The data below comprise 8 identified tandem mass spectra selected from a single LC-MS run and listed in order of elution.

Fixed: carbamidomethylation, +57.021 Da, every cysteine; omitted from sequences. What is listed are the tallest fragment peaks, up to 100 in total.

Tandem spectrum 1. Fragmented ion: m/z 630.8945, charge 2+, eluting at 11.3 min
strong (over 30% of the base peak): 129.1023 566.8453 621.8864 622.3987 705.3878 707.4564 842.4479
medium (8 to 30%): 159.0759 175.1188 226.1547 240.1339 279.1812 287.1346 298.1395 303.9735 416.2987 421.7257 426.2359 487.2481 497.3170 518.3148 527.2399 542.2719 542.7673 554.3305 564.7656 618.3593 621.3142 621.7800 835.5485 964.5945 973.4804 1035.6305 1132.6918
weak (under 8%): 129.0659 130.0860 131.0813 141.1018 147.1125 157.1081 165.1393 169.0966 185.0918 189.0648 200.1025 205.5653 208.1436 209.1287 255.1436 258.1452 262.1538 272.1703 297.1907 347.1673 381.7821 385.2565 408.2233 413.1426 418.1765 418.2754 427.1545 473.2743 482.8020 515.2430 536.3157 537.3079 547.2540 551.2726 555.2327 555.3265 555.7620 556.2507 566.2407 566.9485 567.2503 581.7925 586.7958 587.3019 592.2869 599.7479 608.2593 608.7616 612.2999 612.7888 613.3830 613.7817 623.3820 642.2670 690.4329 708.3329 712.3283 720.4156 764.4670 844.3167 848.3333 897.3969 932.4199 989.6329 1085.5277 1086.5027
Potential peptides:
- KPAEKPLPKPR (99%)
Interpreted peaks:
int. PA-CO 141.1018
y1-H2O 157.1081
int. PA 169.0966
y1 175.1188
b2-H2O 208.1436
b2-NH3 209.1287
b2 226.1547
int. EK-H2O 240.1339
y2-NH3 255.1436
int. EK 258.1452
y2 272.1703
b3-H2O 279.1812
b3 297.1907
int. PAE 298.1395
b4-H2O 408.2233
y7++ 418.2754
b4 426.2359
y8++ 482.8020
y4 497.3170
y9++ 518.3148
b5-H2O 536.3157
b5-NH3 537.3079
b5 554.3305
y10++ 566.8453
precursor-H2O++ 621.8864
y6-NH3 690.4329
y6 707.4564
b7 764.4670
y7 835.5485
y8 964.5945
b9 989.6329
y9 1035.6305
y10 1132.6918

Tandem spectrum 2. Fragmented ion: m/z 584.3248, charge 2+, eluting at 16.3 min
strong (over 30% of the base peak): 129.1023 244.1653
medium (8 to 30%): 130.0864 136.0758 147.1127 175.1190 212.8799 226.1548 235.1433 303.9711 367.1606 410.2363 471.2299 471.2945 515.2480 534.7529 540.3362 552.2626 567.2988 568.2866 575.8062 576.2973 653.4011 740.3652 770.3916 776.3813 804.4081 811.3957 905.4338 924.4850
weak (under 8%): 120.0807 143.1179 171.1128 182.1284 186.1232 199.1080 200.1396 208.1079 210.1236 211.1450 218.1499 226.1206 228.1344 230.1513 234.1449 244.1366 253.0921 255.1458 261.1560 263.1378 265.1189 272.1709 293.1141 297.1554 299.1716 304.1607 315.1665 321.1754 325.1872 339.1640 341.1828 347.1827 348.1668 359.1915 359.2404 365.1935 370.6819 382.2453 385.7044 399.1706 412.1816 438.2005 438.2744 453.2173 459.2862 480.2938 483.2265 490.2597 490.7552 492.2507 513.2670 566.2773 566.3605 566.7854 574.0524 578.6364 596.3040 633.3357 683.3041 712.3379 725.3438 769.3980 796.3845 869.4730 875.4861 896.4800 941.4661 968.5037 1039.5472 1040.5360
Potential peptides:
- KAEADPQAIPK (99%)
Interpreted peaks:
y1-H2O 129.1023
y1-NH3 130.0864
y1 147.1127
b2-H2O 182.1284
b2 200.1396
y2-H2O 226.1548
y2 244.1653
int. PQA 297.1554
b7++ 370.6819
int. ADPQ 412.1816
b5 515.2480
precursor-NH3++ 575.8062
y6 653.4011
b7 740.3652
b8 811.3957
a9 896.4800
b9 924.4850
y9 968.5037
y10 1039.5472

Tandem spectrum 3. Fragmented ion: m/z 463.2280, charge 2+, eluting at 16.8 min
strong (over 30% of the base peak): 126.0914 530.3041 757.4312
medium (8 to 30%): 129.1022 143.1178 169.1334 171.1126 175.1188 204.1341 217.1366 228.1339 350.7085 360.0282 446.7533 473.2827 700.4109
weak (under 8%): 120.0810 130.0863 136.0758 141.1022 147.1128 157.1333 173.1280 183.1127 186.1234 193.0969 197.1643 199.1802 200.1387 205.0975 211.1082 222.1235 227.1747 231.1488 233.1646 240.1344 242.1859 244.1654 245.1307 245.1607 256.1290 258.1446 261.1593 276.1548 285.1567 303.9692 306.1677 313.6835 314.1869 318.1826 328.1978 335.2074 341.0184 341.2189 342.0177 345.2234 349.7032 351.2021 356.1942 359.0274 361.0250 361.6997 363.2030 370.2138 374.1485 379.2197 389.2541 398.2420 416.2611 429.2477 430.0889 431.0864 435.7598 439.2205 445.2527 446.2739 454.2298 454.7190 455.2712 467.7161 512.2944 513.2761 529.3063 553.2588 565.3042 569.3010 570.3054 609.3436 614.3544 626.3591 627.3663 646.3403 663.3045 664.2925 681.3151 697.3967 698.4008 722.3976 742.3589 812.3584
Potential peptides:
- LMQNYEK (90%)
Interpreted peaks:
y1-H2O 129.1022
y1-NH3 130.0863
Y immonium 136.0758
y1 147.1128
a2 217.1366
b2 245.1307
y2-H2O 258.1446
y2 276.1548
y3 439.2205
precursor-NH3++ 454.7190
y4 553.2588
y5-H2O 663.3045
y5-NH3 664.2925
y5 681.3151
y6 812.3584

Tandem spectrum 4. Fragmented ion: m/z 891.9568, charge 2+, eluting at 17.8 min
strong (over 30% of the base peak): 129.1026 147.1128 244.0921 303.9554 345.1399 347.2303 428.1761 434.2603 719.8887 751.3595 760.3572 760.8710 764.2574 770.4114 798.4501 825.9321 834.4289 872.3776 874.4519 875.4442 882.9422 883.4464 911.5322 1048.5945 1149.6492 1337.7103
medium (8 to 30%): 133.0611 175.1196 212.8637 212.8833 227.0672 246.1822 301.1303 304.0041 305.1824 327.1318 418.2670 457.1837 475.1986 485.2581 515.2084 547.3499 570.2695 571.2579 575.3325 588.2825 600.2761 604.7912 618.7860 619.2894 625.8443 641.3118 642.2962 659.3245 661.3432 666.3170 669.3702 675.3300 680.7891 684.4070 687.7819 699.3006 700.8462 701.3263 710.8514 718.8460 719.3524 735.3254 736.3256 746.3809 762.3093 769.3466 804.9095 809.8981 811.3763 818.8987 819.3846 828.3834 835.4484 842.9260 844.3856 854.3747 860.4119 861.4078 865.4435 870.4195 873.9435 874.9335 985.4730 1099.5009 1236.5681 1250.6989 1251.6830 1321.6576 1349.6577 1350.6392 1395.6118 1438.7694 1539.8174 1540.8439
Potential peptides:
- DQTTSTTHINHISTVK (99%)
Interpreted peaks:
y1-H2O 129.1026
y1 147.1128
b2-NH3 227.0672
b2 244.0921
y2 246.1822
b3-H2O 327.1318
b3 345.1399
y3 347.2303
b4-H2O 428.1761
y4 434.2603
b5-H2O 515.2084
y5 547.3499
y10++ 575.3325
b11++ 618.7860
b11++ isotope 619.2894
y11++ 625.8443
b12-H2O++ 666.3170
y12++ 669.3702
b12++ 675.3300
y6 684.4070
b13++ 718.8460
b13++ isotope 719.3524
y13++ 719.8887
b7 735.3254
b14-H2O++ 760.3572
y14++ 770.4114
y7 798.4501
b15-H2O++ 809.8981
b15++ 818.8987
y15-NH3++ 825.9321
y15++ 834.4289
a8 844.3856
b8-H2O 854.3747
b8 872.3776
precursor-H2O++ 882.9422
precursor-NH3++ 883.4464
y8 911.5322
b9 985.4730
y9 1048.5945
b10 1099.5009
y10 1149.6492
b11 1236.5681
y11 1250.6989
a12 1321.6576
y12 1337.7103
b12 1349.6577
y13 1438.7694
y14 1539.8174

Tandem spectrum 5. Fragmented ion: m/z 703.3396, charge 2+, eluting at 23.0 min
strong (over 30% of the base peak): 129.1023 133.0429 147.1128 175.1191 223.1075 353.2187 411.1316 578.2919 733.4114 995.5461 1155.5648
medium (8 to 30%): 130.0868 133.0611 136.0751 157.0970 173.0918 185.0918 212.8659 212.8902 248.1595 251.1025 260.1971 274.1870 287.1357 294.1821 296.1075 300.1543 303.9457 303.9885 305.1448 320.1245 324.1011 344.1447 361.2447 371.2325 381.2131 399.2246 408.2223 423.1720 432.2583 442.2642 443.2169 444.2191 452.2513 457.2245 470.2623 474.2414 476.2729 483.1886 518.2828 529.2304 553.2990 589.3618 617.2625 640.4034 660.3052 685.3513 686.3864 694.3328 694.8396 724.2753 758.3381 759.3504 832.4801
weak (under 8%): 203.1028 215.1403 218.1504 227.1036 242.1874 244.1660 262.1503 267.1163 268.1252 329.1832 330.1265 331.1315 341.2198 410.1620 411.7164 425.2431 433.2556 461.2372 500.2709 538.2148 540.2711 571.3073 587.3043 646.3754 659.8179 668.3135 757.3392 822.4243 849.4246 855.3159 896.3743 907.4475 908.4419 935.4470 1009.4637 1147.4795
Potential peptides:
- SYCYVSKEELK (99%)
Interpreted peaks:
y1-H2O 129.1023
y1-NH3 130.0868
C(cam) immonium 133.0429
Y immonium 136.0751
y1 147.1128
a2 223.1075
y2-H2O 242.1874
b2 251.1025
y2 260.1971
y3-H2O 371.2325
y7-NH3++ 408.2223
b3 411.1316
int. CYV 423.1720
y4-H2O 500.2709
y4 518.2828
y9++ 578.2919
y5 646.3754
y10++ 659.8179
precursor-H2O++ 694.3328
precursor-H2O++ isotope 694.8396
y6 733.4114
y7 832.4801
y8 995.5461
y9 1155.5648

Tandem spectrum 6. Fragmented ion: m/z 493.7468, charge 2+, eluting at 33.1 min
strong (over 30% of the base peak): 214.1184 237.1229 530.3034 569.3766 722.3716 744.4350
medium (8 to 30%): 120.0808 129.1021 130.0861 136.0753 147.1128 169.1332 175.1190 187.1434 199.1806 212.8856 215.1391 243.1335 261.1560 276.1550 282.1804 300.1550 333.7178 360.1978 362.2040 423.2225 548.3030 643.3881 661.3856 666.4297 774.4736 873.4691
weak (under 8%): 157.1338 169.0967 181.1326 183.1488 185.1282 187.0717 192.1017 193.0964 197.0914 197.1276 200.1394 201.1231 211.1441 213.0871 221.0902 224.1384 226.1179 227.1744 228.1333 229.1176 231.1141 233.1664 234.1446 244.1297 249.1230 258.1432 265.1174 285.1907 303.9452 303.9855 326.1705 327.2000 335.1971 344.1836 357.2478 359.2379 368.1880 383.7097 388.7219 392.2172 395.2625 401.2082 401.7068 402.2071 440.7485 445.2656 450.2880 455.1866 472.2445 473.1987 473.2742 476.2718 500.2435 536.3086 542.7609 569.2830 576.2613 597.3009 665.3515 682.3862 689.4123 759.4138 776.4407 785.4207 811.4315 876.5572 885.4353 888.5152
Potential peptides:
- TYGEIFEK (99%)
Interpreted peaks:
F immonium 120.0808
y1-H2O 129.1021
y1-NH3 130.0861
Y immonium 136.0753
y1 147.1128
a2 237.1229
y2-H2O 258.1432
b2 265.1174
y2 276.1550
int. GEI 300.1550
y3 423.2225
y4 536.3086
y5 665.3515
y6 722.3716
y7 885.4353
Probably co-isolated: VNIISVTNK/2 at m/z 494.30, with b2 214.1184, y2 261.1560, b3 327.2000, y3 362.2040, y5 548.3030, y6 661.3856, y7 774.4736, y8 888.5152

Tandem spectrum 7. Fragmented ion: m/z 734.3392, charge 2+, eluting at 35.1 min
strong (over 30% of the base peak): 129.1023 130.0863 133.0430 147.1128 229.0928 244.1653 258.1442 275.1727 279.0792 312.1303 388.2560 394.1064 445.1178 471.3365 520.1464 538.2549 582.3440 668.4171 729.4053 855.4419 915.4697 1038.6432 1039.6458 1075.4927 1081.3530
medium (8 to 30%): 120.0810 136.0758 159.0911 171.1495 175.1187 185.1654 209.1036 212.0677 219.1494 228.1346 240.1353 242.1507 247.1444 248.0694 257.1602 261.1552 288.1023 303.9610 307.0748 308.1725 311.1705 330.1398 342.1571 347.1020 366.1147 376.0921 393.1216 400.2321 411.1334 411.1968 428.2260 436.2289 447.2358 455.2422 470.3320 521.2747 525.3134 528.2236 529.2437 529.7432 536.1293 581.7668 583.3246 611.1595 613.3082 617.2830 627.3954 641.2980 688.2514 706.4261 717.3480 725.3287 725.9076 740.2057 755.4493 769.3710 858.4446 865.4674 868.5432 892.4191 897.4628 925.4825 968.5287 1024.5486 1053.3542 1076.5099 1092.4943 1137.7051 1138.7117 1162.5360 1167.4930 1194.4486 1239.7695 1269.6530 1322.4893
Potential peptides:
- VFEAEQFGCPQR (90%)
Interpreted peaks:
F immonium 120.0810
C(cam) immonium 133.0430
y1 175.1187
a2 219.1494
b2 247.1444
y3 400.2321
y5 617.2830
precursor-H2O++ 725.3287
y7 892.4191
y9 1092.4943
Probably co-isolated: NNTVGLIQLNRPK/2 at m/z 733.93, with y1 147.1128, b2 229.0928, y2 244.1653, b3 330.1398, y5 627.3954, y6 755.4493, y7 868.5432, y9 1038.6432

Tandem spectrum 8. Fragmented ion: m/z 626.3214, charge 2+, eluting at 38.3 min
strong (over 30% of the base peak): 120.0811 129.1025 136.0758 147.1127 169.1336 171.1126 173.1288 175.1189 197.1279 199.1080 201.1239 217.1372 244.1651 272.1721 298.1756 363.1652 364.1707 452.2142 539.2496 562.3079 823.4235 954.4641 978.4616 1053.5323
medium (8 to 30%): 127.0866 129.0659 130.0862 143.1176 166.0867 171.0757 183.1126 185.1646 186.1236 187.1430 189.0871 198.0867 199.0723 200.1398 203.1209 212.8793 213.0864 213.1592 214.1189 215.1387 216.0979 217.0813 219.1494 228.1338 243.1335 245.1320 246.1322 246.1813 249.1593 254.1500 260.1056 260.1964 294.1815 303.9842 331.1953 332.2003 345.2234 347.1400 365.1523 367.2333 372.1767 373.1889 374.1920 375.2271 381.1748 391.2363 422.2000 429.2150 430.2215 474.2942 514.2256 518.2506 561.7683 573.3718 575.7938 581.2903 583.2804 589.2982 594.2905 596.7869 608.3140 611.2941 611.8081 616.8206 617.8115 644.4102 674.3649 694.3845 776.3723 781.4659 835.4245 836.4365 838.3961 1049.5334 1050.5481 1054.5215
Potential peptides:
- TPVMEGYVEVK (99%)
Interpreted peaks:
y1-H2O 129.1025
y1-NH3 130.0862
Y immonium 136.0758
y1 147.1127
a2 171.1126
b2 199.1080
y2 246.1813
b3 298.1756
y3 375.2271
b4 429.2150
y4 474.2942
y10++ 575.7938
precursor-NH3++ 617.8115
y6 694.3845
y7 823.4235
y8 954.4641
y9 1053.5323

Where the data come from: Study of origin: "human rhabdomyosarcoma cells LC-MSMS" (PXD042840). The biological material was derived from Homo sapiens. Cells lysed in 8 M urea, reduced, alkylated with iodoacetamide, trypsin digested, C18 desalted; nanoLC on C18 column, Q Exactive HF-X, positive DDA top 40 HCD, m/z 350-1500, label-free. Recorded for this sample: strain: RD cell line; EV-A71 strain H; material: cells; medium: DMEM with 2% FBS; treatment: EV-A71 infection + Pien Tze Huang; dose: 20 µg/mL Pien Tze Huang; MOI 0.01; time: 24 h. Digestion: trypsin. Fragmented using HCD.